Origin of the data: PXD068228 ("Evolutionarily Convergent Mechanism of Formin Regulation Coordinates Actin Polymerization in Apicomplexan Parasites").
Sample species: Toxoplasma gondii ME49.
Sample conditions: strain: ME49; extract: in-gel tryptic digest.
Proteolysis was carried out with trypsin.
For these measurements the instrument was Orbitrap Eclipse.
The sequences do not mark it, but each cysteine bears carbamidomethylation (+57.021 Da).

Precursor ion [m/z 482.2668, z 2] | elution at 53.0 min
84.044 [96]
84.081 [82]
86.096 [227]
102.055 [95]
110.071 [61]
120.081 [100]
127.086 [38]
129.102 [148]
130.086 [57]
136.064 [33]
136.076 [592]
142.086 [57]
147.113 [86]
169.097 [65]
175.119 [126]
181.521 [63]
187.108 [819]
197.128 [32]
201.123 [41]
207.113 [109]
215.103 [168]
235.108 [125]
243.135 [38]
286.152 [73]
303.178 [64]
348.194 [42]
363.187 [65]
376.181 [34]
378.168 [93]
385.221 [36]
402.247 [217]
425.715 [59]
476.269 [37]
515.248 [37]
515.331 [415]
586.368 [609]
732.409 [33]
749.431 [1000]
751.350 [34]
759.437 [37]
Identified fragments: y_1 175.119, y_2 303.178, y_3 402.247, y_4 515.331, y_5 586.368, y_6 749.431, b_2 215.103, b_3 378.168, y_2-NH3 286.152, y_3-NH3 385.221, y_6-NH3 732.409, a_2 187.108, int. YA-CO 207.113, int. YA 235.108, int. YAL 348.194, imm. Q-NH3 84.044, imm. L/I 86.096, imm. Y 136.076
Leading candidate: DVYALVQR [confident]
Mods: none
Molecular formula: C43H70N12O13
Calculated monoisotopic mass: 962.5185 Da
Mass error: +0.5 ppm
Explained intensity: 79%
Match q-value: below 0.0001
Observed mass: 962.519 Da